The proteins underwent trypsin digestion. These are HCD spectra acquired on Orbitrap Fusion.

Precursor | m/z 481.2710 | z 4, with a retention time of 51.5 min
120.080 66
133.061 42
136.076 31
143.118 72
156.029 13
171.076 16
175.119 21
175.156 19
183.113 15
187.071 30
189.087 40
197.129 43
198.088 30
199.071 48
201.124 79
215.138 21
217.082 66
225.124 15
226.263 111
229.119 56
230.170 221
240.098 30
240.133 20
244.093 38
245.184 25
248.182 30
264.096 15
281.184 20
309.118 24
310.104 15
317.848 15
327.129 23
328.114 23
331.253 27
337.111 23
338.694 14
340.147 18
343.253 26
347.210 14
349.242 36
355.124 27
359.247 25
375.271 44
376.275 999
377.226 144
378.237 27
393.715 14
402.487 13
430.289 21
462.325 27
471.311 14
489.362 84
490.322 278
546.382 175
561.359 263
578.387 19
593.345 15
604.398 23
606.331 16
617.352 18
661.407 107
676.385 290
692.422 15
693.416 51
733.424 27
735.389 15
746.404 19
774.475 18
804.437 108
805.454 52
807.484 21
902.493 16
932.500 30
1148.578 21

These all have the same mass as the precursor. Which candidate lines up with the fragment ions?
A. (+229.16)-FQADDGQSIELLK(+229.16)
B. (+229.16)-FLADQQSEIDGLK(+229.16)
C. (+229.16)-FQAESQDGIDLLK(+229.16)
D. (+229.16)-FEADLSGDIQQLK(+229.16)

B, sequence (+229.16)-FLADQQSEIDGLK(+229.16). The counts of b and y ions that match are 3 for A, 11 for B, 3 for C and 3 for D.

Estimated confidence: confident, 99%
Fragment ions:
y1 376.28
y2 489.36
y2²⁺ 245.18
y3 546.38
y4 661.41
b2 490.32
b3 561.36
b4 676.39
b5 804.44
b6 932.50
b8 1148.58
y1-NH3 359.25
a1 349.24
a2 462.33
int(AD) 187.07
int(SE-CO) 189.09
int(SE-H2O) 199.07
int(ID-CO) 201.12
int(SE) 217.08
int(ID) 229.12
int(DQ) 244.09
imm. F 120.08
cleaved tag 230.17